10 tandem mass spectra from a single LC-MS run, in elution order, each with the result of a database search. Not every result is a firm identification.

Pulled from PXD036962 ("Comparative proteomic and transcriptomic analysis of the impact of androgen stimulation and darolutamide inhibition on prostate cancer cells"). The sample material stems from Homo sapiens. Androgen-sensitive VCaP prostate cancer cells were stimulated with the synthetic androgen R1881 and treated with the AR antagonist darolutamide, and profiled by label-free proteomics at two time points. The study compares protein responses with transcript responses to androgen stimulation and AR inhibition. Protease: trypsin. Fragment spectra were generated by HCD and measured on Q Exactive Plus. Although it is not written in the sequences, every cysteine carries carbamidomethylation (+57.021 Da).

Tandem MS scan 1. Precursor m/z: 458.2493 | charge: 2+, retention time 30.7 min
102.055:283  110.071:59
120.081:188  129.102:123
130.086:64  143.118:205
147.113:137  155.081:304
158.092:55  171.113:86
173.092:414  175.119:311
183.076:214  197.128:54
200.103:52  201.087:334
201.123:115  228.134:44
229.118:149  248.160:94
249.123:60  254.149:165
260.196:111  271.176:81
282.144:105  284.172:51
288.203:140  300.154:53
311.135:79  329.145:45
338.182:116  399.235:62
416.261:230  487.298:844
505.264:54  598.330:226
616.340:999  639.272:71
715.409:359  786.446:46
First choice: EAVEAQIR
Posterior probability: 99%
PTMs: none; Theoretical neutral mass: 914.4821 Da; Precursor mass error: +2.1 ppm; Explained intensity: 76%; Species: Homo sapiens
Fragment assignments: 102.055: a1; 143.118: int AV-CO; 158.092: y1-NH3; 171.113: int AV; 173.092: a2; 175.119: y1; 183.076: b2-H2O; 200.103: int AQ; 201.087: b2; 201.123: int VE-CO; 229.118: int VE; 271.176: y2-NH3; 282.144: b3-H2O; 288.203: y2; 300.154: b3; 311.135: int EAQ-H2O; 329.145: int EAQ; 399.235: y3-NH3; 416.261: y3; 487.298: y4; 598.330: y5-H2O; 616.340: y5; 715.409: y6; 786.446: y7

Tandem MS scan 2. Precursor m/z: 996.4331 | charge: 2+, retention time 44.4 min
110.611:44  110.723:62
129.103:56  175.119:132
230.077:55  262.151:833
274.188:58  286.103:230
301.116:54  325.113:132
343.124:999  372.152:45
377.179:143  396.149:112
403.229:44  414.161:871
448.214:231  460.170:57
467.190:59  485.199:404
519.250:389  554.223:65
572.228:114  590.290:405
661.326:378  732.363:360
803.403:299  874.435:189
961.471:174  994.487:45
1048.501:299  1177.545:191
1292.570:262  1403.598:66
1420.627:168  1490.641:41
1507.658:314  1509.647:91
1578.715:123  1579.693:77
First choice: [Acetyl]-ADGGAASQDESSAAAAAAADSR
Posterior probability: 99%
PTMs: acetylation on the N-terminus; Theoretical neutral mass: 1990.8464 Da; Precursor mass error: +2.6 ppm; Explained intensity: 93%; Species: Homo sapiens
Fragment assignments: 175.119: y1; 230.077: int DGG; 262.151: y2; 286.103: b3; 301.116: int DGGA; 325.113: b4-H2O; 343.124: b4; 377.179: y3; 396.149: b5-H2O; 414.161: b5; 448.214: y4; 460.170: int SQDE; 467.190: b6-H2O; 485.199: b6; 519.250: y5; 554.223: b7-H2O; 572.228: b7; 590.290: y6; 661.326: y7; 732.363: y8; 803.403: y9; 874.435: y10; 961.471: y11; 1048.501: y12; 1177.545: y13; 1292.570: y14; 1403.598: y15-NH3; 1420.627: y15; 1490.641: y16-NH3; 1507.658: y16

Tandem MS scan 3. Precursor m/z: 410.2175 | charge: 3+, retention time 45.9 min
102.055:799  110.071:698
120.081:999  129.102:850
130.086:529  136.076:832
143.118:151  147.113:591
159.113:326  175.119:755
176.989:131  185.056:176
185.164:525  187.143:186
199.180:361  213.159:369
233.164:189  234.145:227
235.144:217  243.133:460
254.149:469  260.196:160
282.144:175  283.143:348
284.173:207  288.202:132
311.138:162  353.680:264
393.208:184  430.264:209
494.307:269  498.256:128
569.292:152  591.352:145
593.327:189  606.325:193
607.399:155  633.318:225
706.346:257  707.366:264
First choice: IFYVHAYTSK
Posterior probability: 99%
PTMs: none; Theoretical neutral mass: 1227.6288 Da; Precursor mass error: +1.5 ppm; Explained intensity: 42%; Species: Homo sapiens
Fragment assignments: 110.071: immonium H; 120.081: immonium F; 129.102: y1-H2O; 130.086: y1-NH3; 136.076: immonium Y; 147.113: y1; 233.164: a2; 234.145: y2; 353.680: y6++; 498.256: y4; 569.292: y5; 706.346: y6

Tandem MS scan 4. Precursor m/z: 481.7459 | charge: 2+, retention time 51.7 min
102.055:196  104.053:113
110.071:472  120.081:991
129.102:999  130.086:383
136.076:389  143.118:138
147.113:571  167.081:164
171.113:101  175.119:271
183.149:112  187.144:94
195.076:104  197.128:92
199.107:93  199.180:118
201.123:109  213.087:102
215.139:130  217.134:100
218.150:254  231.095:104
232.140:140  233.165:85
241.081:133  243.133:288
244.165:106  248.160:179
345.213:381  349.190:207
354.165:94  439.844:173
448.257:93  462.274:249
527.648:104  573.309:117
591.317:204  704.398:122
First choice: EELELMAK
Posterior probability: 99%
PTMs: none; Theoretical neutral mass: 961.4790 Da; Precursor mass error: -1.9 ppm; Explained intensity: 43%; Species: Homo sapiens
Fragment assignments: 102.055: a1; 104.053: immonium M; 129.102: y1-H2O; 130.086: y1-NH3; 147.113: y1; 201.123: y2-NH3; 218.150: y2; 231.095: a2; 241.081: b2-H2O; 349.190: y3; 354.165: b3-H2O; 462.274: y4; 573.309: y5-H2O; 591.317: y5; 704.398: y6

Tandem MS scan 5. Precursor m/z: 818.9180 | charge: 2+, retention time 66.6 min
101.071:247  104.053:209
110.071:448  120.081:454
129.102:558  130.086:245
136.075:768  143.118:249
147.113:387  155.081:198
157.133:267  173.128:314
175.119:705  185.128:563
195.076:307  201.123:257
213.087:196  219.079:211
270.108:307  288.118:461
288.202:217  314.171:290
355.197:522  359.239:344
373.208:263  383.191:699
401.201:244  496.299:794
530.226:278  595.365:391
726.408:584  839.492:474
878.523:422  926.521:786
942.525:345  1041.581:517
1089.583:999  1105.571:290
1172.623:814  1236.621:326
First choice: ETGLM[Oxidation]YSIMVHALR
Posterior probability: 99%
PTMs: oxidation on M5; Theoretical neutral mass: 1635.8113 Da; Precursor mass error: +6.2 ppm; Explained intensity: 69%; Species: Homo sapiens
Fragment assignments: 104.053: immonium M; 110.071: immonium H; 136.075: immonium Y; 157.133: int AL-CO; 173.128: int SI-CO; 175.119: y1; 185.128: int AL; 201.123: int SI; 213.087: b2-H2O; 270.108: b3-H2O; 288.118: b3; 288.202: y2; 359.239: y3; 373.208: a4; 383.191: b4-H2O; 401.201: b4; 496.299: y4; 530.226: b5-H2O; 595.365: y5; 726.408: y6; 839.492: y7; 926.521: y8; 1089.583: y9; 1172.623: y10-CH4SO; 1236.621: y10

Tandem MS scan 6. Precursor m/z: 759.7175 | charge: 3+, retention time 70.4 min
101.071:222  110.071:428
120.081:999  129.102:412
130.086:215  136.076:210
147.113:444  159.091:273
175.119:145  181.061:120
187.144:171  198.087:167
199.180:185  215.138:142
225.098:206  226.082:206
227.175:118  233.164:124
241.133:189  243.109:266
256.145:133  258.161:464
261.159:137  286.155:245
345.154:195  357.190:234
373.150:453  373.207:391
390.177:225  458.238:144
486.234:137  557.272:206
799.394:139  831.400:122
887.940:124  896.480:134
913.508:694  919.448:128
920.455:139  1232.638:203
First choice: QNFLLFDM[Oxidation]TTHPLTNNNIK
Posterior probability: 90%
PTMs: oxidation on M8; Theoretical neutral mass: 2276.1260 Da; Precursor mass error: +2.1 ppm; Explained intensity: 62%; Species: Homo sapiens
Fragment assignments: 101.071: a1; 110.071: immonium H; 120.081: immonium F; 129.102: y1-H2O; 130.086: y1-NH3; 147.113: y1; 187.144: int LT-CO; 199.180: int LL-CO; 215.138: int LT; 225.098: b2-H2O; 226.082: b2-NH3; 227.175: int LL; 233.164: int FL-CO; 243.109: b2; 261.159: int FL; 373.150: b3-NH3; 390.177: b3; 486.234: b4-NH3; 831.400: y14++; 887.940: y15++; 896.480: y8-NH3; 913.508: y8

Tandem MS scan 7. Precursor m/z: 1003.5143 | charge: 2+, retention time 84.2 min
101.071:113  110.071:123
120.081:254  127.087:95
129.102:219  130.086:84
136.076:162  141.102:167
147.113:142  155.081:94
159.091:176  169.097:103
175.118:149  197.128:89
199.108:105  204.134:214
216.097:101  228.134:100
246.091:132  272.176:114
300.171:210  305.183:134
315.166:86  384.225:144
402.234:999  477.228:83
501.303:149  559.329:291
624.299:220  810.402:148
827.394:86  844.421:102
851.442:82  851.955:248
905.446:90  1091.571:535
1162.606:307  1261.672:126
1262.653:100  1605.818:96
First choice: LWNTTEVAPALSVFNDTK
Posterior probability: 90%
PTMs: none; Theoretical neutral mass: 2005.0157 Da; Precursor mass error: -0.8 ppm; Explained intensity: 40%; Species: Homo sapiens
Fragment assignments: 120.081: immonium F; 129.102: y1-H2O; 130.086: y1-NH3; 147.113: y1; 159.091: immonium W; 272.176: a2; 300.171: b2; 477.228: y4; 624.299: y5; 810.402: y7; 827.394: b7-NH3; 844.421: b7; 1091.571: y10; 1162.606: y11; 1261.672: y12

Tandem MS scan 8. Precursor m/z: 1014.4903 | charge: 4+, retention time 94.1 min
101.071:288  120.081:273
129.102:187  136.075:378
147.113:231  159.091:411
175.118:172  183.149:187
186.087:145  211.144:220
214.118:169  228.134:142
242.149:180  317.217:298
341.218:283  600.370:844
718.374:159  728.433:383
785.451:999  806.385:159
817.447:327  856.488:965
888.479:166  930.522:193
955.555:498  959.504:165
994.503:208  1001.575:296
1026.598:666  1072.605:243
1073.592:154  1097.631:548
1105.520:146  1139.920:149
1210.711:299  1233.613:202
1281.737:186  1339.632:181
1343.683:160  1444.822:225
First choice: VNPSQTHNNLYAWGQETGAPILTDDVSLQVFM[Oxidation]DHLK
Posterior probability: 60%
Other candidates: something unlisted (40%)
Fragment assignments: 101.071: immonium Q; 120.081: immonium F; 129.102: y1-H2O; 136.075: immonium Y; 147.113: y1; 159.091: immonium W; 214.118: b2; 806.385: y6; 1105.520: b10; 1233.613: y10; 1339.632: b12
Probably mixed in: LVQIEYALAAVAGGAPSVGIK, charge 2, m/z 1014.08; its peaks: 317.217: y3; 341.218: b3; 600.370: y6; 785.451: y9; 817.447: b7; 856.488: y10; 930.522: b8; 955.555: y11; 1026.598: y12; 1072.605: b10; 1097.631: y13; 1210.711: y14

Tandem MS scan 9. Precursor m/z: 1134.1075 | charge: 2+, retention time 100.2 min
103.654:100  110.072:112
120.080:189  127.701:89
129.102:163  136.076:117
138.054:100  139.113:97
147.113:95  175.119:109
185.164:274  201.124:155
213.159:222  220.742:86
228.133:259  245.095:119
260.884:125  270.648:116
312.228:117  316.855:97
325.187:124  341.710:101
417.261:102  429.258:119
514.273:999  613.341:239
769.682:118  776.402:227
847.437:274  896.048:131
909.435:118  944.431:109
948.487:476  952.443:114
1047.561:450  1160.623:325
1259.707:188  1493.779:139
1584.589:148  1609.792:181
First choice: VIVAEFDSFVLVTAYVPNAGR
Posterior probability: 99%
PTMs: none; Theoretical neutral mass: 2266.1998 Da; Precursor mass error: +0.3 ppm; Explained intensity: 54%; Species: Homo sapiens
Fragment assignments: 120.080: immonium F; 136.076: immonium Y; 175.119: y1; 185.164: a2; 201.124: int VT; 213.159: b2; 312.228: b3; 514.273: y5; 613.341: y6; 776.402: y7; 847.437: y8; 948.487: y9; 1047.561: y10; 1259.707: y12

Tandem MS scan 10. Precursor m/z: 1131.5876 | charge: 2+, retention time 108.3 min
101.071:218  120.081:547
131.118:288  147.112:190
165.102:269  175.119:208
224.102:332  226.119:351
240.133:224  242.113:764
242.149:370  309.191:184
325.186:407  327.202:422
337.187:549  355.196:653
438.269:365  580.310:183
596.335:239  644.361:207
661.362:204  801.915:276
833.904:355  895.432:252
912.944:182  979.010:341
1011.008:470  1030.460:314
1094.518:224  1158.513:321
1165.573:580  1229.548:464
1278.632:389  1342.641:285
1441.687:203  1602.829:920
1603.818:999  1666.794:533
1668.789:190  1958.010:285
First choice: LQPGSLPQVLAQATEM[Oxidation]LYMR
Posterior probability: 55%
Other candidates: LQPGSLPQVLAQATEMLYM[Oxidation]R (35%)
Same sequence; the site is what is uncertain.
Species: Homo sapiens
Fragment assignments, assuming the first: 101.071: immonium Q; 175.119: y1; 224.102: int PGS-H2O; 242.113: int PGS; 242.149: b2; 325.186: int PQV; 355.196: int PGSL; 438.269: int LPQV; 596.335: b6; 801.915: y14-CH4SO++; 833.904: y14++; 895.432: y7-CH4SO; 979.010: y18-CH4SO++; 1011.008: y18++; 1030.460: y8; 1094.518: y9-CH4SO; 1158.513: y9; 1229.548: y10; 1278.632: y11-CH4SO; 1342.641: y11; 1441.687: y12; 1666.794: y14